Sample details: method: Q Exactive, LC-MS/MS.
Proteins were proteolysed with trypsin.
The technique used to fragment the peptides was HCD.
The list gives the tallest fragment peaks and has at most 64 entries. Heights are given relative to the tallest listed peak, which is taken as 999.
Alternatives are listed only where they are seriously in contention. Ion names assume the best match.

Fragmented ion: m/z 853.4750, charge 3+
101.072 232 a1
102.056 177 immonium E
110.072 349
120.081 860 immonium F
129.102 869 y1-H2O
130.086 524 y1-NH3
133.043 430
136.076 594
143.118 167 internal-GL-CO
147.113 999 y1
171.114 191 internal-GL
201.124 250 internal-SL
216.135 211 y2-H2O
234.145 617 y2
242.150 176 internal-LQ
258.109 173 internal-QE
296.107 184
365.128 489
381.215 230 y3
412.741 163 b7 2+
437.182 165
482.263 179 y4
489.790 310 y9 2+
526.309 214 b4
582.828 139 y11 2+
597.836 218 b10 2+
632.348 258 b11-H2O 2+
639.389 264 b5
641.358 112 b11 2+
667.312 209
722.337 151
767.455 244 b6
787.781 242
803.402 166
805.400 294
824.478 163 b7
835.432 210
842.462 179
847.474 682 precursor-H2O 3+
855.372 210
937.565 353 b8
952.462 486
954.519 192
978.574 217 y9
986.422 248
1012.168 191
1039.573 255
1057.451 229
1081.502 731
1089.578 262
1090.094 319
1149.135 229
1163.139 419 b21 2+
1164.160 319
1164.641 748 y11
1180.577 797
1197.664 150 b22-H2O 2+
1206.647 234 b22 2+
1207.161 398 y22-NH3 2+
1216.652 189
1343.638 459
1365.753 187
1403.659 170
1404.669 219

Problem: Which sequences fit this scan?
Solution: QRLQIQGLQESLGEGIRVATFSK
Chance of being right: 99%

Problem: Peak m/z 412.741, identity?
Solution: m/z 412.741 is due to b7 2+, that is, the first 7 residues (QRLQIQG), charge 2+.

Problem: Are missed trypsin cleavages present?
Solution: No cut occurred after R2 and R17, so the count is 2.